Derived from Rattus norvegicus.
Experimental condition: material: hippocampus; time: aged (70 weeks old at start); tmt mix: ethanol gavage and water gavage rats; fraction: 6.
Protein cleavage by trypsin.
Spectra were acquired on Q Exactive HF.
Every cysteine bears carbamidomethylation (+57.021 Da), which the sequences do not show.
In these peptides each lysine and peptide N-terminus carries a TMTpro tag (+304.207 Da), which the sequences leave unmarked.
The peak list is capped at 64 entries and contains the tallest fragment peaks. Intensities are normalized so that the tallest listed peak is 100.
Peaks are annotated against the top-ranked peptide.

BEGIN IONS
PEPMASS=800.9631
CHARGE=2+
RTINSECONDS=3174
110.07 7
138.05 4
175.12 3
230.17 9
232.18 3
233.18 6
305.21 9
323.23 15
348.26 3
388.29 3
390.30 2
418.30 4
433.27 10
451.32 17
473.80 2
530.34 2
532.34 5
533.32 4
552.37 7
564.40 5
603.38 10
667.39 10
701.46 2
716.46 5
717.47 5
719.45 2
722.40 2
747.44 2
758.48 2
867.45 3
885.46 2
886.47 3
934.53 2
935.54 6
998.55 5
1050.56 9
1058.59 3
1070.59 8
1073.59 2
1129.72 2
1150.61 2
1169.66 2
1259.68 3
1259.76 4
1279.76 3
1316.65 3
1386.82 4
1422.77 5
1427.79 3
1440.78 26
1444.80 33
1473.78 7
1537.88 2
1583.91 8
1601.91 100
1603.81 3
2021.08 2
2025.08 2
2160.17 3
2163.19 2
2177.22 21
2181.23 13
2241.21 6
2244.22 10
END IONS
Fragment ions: 451.32 [y1 +K], 552.37 [y2 +T], 667.39 [y3 +D], 885.46 [y4 +W[Dioxidation]], 998.55 [y5 +L], 433.27 [b1 +Q], 532.34 [b2 +V], 603.38 [b3 +A], 716.46 [b4 +L], 934.53 [b5 +W[Dioxidation]], 1150.61 [b7 +DT], 867.45 [y4-H2O], 305.21 [intact tag]
Likeliest peptide: QVALW[Dioxidation]DTK [fairly high, 90%]
Modified residues: dioxidation on W5; Matched intensity: 19%; Bond coverage: 7 of 7; Protein match: Coronin-1A (Coro1a, Q91ZN1); Residues: 246-253; Species: Rattus norvegicus; Neutral mass: 1599.912 Da; Order not shown by the fragments: none